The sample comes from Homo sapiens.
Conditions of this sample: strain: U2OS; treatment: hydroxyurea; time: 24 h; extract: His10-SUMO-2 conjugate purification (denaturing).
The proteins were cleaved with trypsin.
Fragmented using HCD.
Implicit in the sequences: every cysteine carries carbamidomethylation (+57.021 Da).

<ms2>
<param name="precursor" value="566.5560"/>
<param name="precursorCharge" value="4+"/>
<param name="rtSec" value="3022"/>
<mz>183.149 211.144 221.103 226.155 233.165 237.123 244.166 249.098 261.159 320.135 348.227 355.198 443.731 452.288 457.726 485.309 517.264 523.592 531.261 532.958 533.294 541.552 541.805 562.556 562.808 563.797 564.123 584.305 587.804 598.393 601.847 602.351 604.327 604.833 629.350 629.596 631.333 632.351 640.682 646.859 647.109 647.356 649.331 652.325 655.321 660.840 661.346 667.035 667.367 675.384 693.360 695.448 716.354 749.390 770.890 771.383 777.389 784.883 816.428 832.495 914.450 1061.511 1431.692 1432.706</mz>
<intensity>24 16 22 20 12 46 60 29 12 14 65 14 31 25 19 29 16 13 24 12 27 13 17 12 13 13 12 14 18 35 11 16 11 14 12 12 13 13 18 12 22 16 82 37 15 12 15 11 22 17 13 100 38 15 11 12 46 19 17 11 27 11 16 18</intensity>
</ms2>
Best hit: TYLRDQHFLEQHPLLQPK - near certain, 99%
Mass error: +1.7 ppm
Intensity explained: 66%
Bonds covered: 13 of 17
Taxon: Homo sapiens
Stretches of unproven order: T1-Y2, L3-D5, P17-K18
Annotated peaks: 244.166: y2 +PK, 485.309: y4 +LQ, 598.393: y5 +L, 695.448: y6 +P, 348.227: y6^2, 601.847: y10^2, 675.384: y11^2 +F, 667.035: y16^3, 649.331: b5, 777.389: b6 +Q, 914.450: b7 +H, 457.726: b7^2, 1061.511: b8 +F, 531.261: b8^2, 587.804: b9^2 +L, 652.325: b10^2 +E, 1431.692: b11 +Q, 716.354: b11^2, 784.883: b12^2 +H, 523.592: b12^3, 631.333: b15^3 +PLL, 226.155: y2-H2O, 355.198: y3-NH3, 237.123: a2, 749.390: a6, 183.149: int(PL-CO), 211.144: int(PL), 233.165: int(FL-CO), 261.159: int(FL), 452.288: int(PLLQ), 602.351: y10^2 iso1, 667.367: y16^3 iso1, 1432.706: b11 iso1